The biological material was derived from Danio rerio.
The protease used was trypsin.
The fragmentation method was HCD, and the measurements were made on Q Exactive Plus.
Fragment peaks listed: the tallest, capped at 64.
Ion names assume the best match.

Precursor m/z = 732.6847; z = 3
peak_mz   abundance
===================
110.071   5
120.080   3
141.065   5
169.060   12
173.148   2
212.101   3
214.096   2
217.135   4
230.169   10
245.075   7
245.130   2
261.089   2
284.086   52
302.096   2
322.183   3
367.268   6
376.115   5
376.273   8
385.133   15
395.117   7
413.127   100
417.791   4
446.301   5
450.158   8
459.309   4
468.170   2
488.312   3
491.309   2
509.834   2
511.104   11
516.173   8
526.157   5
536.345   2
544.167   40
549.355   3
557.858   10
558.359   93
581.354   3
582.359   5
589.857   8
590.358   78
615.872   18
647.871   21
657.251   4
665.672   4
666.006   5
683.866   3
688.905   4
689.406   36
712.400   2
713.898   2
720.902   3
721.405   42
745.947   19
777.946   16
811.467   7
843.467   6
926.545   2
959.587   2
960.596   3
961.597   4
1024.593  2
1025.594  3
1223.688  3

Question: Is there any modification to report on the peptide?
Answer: Yes. Present: acetylation on the N-terminus, phosphorylation on S1, oxidation on M11, a TMT 6/10/11-plex tag on K13 and a TMT 6/10/11-plex tag on K14.

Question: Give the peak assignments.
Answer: 376.27 = y1 | 367.27 = y2 2+ | 417.79 = y3 2+ | 491.31 = y4 2+ | 590.36 = y6 2+ | 647.87 = y7 2+ | 721.41 = y8 2+ | 777.95 = y9 2+ | 843.47 = y10 2+ | 511.10 = b4 | 459.31 = y4-CH4SO 2+ | 558.36 = y6-CH4SO 2+ | 581.35 = y6-H2O 2+ | 615.87 = y7-CH4SO 2+ | 689.41 = y8-CH4SO 2+ | 712.40 = y8-H2O 2+ | 745.95 = y9-CH4SO 2+ | 811.47 = y10-CH4SO 2+ | 169.06 = b2-H3PO4 | 284.09 = b3-H3PO4 | 413.13 = b4-H3PO4 | 544.17 = b5-H3PO4 | 657.25 = b6-H3PO4 | 217.14 = MI-CO internal | 245.08 = DE internal | 245.13 = MI internal | 261.09 = EM internal | 302.10 = GDE internal | 376.12 = DEM internal | 120.08 = imm F | 230.17 = tag ion

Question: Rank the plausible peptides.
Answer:
* (ac)-S(ph)GDEMIFDPTM(ox)TK(tmt)K(tmt) [0.99]

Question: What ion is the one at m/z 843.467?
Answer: That peak, m/z 843.467, is y10 2+: the last 10 residues (MIFDPTMTKK), charge 2+.

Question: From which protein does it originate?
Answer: Eukaryotic translation initiation factor 2 subunit 2 (eif2s2, Q6NY78), residues 2 to 15.

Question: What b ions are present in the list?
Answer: b4.

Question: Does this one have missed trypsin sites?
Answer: Cleavage did not occur after K13; the total is 1.